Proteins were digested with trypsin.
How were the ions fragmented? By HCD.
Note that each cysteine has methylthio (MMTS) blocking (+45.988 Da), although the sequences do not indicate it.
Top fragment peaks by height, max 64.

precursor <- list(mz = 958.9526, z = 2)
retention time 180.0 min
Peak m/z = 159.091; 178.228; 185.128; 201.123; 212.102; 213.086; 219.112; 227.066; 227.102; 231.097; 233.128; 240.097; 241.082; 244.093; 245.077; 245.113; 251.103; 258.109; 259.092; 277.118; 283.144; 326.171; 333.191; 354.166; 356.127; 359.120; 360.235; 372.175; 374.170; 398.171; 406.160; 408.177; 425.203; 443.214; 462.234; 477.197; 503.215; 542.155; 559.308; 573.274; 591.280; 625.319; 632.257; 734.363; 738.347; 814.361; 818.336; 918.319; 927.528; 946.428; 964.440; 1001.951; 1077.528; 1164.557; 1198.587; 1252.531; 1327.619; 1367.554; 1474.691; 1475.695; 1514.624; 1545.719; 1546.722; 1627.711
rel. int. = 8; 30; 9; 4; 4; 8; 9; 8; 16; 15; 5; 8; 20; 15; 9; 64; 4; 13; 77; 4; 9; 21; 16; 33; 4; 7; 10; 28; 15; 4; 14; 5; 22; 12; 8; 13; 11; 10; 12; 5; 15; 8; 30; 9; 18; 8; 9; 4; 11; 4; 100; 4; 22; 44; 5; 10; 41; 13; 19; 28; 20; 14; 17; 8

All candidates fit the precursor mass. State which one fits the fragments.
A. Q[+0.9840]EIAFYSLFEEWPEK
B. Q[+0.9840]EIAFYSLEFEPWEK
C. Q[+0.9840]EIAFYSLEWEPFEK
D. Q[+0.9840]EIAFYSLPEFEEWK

Q[+0.9840]EIAFYSLPEFEEWK, choice D. The counts of b and y ions that match are 9 for A, 10 for B, 9 for C and 13 for D.

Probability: 0.99
Fragment matches: immonium W = 159.091 | int IA = 185.128 | int SL = 201.123 | int AF = 219.112 | int PE = 227.102 | a2 = 231.097 | b2-18 = 241.082 | int YS = 251.103 | b2 = 259.092 | int EF = 277.118 | y2 = 333.191 | b3-18 = 354.166 | b3 = 372.175 | int PEF = 374.170 | int FYS = 398.171 | int EFE = 406.160 | b4-18 = 425.203 | b4 = 443.214 | y3 = 462.234 | int PEFE = 503.215 | y4 = 591.280 | int PEFEE = 632.257 | y5 = 738.347 | int PEFEEW = 818.336 | y7-18 = 946.428 | y7 = 964.440 | y8 = 1077.528 | y9 = 1164.557 | y10 = 1327.619 | y11 = 1474.691 | y11+i = 1475.695 | y12 = 1545.719 | y12+i = 1546.722